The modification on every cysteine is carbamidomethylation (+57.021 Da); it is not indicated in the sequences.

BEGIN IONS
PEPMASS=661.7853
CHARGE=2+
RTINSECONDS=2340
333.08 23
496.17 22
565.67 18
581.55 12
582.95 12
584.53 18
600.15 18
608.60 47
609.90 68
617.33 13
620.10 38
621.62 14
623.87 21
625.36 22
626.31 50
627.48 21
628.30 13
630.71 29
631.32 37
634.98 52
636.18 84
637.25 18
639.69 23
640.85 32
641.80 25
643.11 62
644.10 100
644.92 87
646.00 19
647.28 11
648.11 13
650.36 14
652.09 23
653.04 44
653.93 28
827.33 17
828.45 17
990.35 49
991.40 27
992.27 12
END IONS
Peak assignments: none
Call: no peptide assigned

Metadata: The proteins had been digested by trypsin. Fragmentation type: CID. MS2 resolution: low (0.5 m/z tolerance).